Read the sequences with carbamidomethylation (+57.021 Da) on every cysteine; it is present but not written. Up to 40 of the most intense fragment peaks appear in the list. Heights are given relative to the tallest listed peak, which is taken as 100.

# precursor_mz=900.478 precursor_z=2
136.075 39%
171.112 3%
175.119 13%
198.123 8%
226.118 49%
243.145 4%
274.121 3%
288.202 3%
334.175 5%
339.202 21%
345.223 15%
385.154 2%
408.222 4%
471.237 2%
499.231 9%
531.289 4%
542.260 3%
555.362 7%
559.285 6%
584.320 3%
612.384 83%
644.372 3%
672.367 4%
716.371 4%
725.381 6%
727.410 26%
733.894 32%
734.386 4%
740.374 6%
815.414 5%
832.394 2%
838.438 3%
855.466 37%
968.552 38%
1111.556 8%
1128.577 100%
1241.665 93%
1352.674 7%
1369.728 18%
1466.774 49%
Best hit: IGYPQLCLQDGPLGIR
Confidence: 99%
Elemental formula: C80H130N22O23S | Monoisotopic mass: 1798.9400 Da | Explained intensity: 96% | Bonds covered: 13 of 15 | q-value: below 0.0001 | Protein: Beta-glucosidase cel3A (SMACR_05638, A0A8S8ZIP8) | Location: 77-92 | Species: Sordaria macrospora
Fragment matches:
y1: 175.119
y2: 288.202
y3: 345.223
y5: 555.362
y6: 612.384
y7: 727.410
y8: 855.466
y9: 968.552
y10: 1128.577
y11: 1241.665
y12: 1369.728
y13: 1466.774
y13++: 733.894
y14++: 815.414
b2: 171.112
b3: 334.175
b5: 559.285
b6: 672.367
b7: 832.394
y8-NH3: 838.438
y10-NH3: 1111.556
y13-NH3++: 725.381
b5-NH3: 542.260
a5: 531.289
a6: 644.372
int. PQ-CO: 198.123
int. PQ: 226.118
int. LC: 274.121
int. PQL: 339.202
int. PQLC: 499.231
int. PQLCLQ: 740.374
immonium Y: 136.075

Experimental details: The sample originates from Sordaria macrospora. Recorded for this sample: strain: R19027 (wild type); genotype: wild type; genome: PRJNA391581; material: mycelium; time: 7 days; medium: BMM liquid medium; method: trypsin digestion, pH 8. Digestion: trypsin.